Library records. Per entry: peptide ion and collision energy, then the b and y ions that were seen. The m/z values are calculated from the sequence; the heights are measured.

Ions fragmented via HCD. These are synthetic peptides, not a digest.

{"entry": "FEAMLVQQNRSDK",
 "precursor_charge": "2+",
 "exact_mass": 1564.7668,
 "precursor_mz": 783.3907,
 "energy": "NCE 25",
 "msms": [[1087.585, 67, "y9"], [974.501, 100, "y8"], [875.433, 100, "y7"], [645.335, 100, "y11++"], [348.155, 67, "b3"], [277.118, 33, "b2"]]}

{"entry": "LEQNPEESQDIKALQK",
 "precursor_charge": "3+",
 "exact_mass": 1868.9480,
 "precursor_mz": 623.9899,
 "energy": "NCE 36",
 "msms": [[1385.727, 16, "y12"], [1288.674, 9, "y11"], [1159.632, 26, "y10"], [1030.589, 36, "y9"], [943.557, 11, "y8"], [750.389, 9, "y13++"], [711.331, 2, "b6"], [700.472, 22, "y6"], [693.367, 100, "y12++"], [644.841, 12, "y11++"], [587.388, 37, "y5"], [580.320, 11, "y10++"], [515.798, 12, "y9++"], [485.235, 8, "b4"], [459.293, 42, "y4"], [388.255, 19, "y3"], [371.193, 18, "b3"], [350.739, 11, "y6++"], [275.171, 19, "y2"], [243.134, 47, "b2"], [147.113, 27, "y1"]]}

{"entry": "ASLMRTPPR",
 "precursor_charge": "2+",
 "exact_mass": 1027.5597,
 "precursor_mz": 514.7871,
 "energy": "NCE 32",
 "msms": [[854.455, 44, "b8"], [757.403, 6, "b7"], [660.350, 59, "b6"], [559.302, 45, "b5"], [479.269, 12, "y8++"], [470.272, 72, "y4"], [435.753, 11, "y7++"], [427.731, 15, "b8++"], [403.201, 9, "b4"], [379.211, 19, "y6++"], [369.224, 95, "y3"], [330.679, 9, "b6++"], [313.690, 6, "y5++"], [272.172, 42, "y2"], [175.119, 100, "y1"], [159.076, 26, "b2"]]}

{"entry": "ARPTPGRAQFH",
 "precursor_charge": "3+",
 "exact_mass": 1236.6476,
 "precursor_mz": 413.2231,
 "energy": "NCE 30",
 "msms": [[935.517, 4, "b9"], [812.416, 19, "y7"], [541.796, 73, "b10++"], [505.762, 21, "y9++"], [502.241, 5, "y4"], [468.262, 61, "b9++"], [457.236, 7, "y8++"], [426.246, 18, "b4"], [406.712, 21, "y7++"], [404.233, 14, "b8++"], [368.714, 8, "b7++"], [303.145, 10, "y2"], [228.146, 21, "b2"], [156.077, 100, "y1"]]}

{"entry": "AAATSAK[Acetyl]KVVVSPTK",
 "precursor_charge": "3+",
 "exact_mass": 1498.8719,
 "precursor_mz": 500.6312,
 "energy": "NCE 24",
 "msms": [[870.504, 2, "b9"], [857.545, 1, "y8"], [771.436, 1, "b8"], [729.451, 3, "y7"], [714.925, 16, "y14++"], [679.406, 100, "y13++"], [643.888, 36, "y12++"], [630.382, 6, "y6"], [593.364, 20, "y11++"], [549.848, 5, "y10++"], [531.314, 8, "y5"], [514.329, 2, "y9++"], [485.290, 1, "b10++"], [435.756, 2, "b9++"], [432.245, 4, "y4"], [429.276, 1, "y8++"], [386.222, 1, "b8++"], [345.213, 3, "y3"], [315.166, 2, "b4"], [214.119, 6, "b3"], [143.081, 21, "b2"]]}

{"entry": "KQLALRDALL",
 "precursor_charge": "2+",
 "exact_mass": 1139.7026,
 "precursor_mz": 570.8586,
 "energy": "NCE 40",
 "msms": [[1012.615, 47, "y9"], [1009.615, 2, "b9"], [896.531, 6, "b8"], [884.556, 100, "y8"], [825.494, 6, "b7"], [771.472, 64, "y7"], [710.467, 1, "b6"], [700.435, 14, "y6"], [587.351, 10, "y5"], [554.366, 1, "b5"], [505.311, 1, "b9++"], [448.769, 5, "b8++"], [441.282, 2, "b4"], [413.251, 7, "b7++"], [370.245, 5, "b3"], [257.161, 12, "b2"], [245.186, 5, "y2"], [132.102, 9, "y1"]]}

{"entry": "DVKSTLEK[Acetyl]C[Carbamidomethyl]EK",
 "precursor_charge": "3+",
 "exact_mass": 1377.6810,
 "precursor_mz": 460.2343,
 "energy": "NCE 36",
 "msms": [[1036.498, 7, "y8"], [848.418, 6, "y6"], [735.334, 59, "y5"], [644.361, 15, "b6"], [606.292, 93, "y4"], [582.800, 4, "y9++"], [531.277, 44, "b5"], [436.186, 100, "y3"], [276.155, 27, "y2"], [215.103, 15, "b2"], [147.113, 73, "y1"]]}

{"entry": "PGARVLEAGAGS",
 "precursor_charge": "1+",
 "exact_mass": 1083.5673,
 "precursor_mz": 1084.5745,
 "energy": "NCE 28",
 "msms": [[979.532, 35, "b11"], [930.500, 11, "y10"], [922.510, 8, "b10"], [794.452, 18, "b8"], [723.415, 100, "b7"], [594.372, 10, "b6"], [481.288, 16, "b5"], [382.220, 28, "b4"]]}

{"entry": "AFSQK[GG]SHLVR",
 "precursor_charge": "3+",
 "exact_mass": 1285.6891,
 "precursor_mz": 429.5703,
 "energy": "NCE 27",
 "msms": [[853.500, 11, "y6"], [611.362, 15, "y5"], [608.333, 14, "y9++"], [534.799, 100, "y8++"], [524.330, 7, "y4"], [491.283, 5, "y7++"], [427.254, 11, "y6++"], [387.271, 7, "y3"], [306.185, 2, "y5++"], [274.187, 6, "y2"], [219.113, 10, "b2"], [175.119, 6, "y1"]]}

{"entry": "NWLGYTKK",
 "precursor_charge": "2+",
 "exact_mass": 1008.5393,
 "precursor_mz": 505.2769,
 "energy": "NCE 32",
 "msms": [[895.504, 6, "y7"], [863.441, 2, "b7"], [709.424, 100, "y6"], [596.340, 68, "y5"], [539.319, 6, "y4"], [448.255, 7, "y7++"], [432.224, 4, "b7++"], [414.214, 13, "b3"], [376.255, 12, "y3"], [355.216, 1, "y6++"], [301.130, 32, "b2"], [275.208, 11, "y2"], [147.113, 8, "y1"]]}

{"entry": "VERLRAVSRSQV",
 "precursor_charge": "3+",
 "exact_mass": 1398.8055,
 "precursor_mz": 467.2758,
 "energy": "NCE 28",
 "msms": [[746.416, 33, "y7"], [577.841, 100, "b10++"], [576.310, 33, "y5"], [508.304, 33, "y9++"], [456.275, 17, "b8++"], [327.706, 67, "b5++"], [229.118, 33, "b2"], [118.086, 17, "y1"]]}

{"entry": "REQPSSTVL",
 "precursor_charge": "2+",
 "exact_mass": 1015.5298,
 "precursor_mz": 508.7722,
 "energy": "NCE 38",
 "msms": [[885.442, 15, "b8"], [786.374, 92, "b7"], [685.326, 24, "b6"], [598.294, 39, "b5"], [511.262, 1, "b4"], [443.225, 1, "b8++"], [414.210, 100, "b3"], [299.651, 22, "b5++"], [286.151, 16, "b2"], [256.135, 5, "b4++"], [231.170, 16, "y2"], [132.102, 46, "y1"]]}

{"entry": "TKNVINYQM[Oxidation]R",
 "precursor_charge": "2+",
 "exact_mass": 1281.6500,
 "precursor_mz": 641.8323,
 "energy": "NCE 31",
 "msms": [[1053.515, 100, "y8"], [939.472, 36, "y7"], [840.403, 78, "y6"], [833.452, 3, "b7"], [727.319, 54, "y5"], [670.388, 1, "b6"], [613.276, 14, "y4"], [591.308, 15, "y9++"], [556.345, 9, "b5"], [450.213, 10, "y3"], [443.261, 25, "b4"], [344.193, 36, "b3"], [322.154, 4, "y2"], [230.150, 71, "b2"], [175.119, 7, "y1"]]}

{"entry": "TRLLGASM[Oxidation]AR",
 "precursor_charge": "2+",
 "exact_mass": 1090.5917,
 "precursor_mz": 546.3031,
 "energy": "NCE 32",
 "msms": [[834.450, 67, "y8"], [721.366, 33, "y7"], [608.282, 67, "y6"], [258.156, 67, "b2"], [175.119, 100, "y1"]]}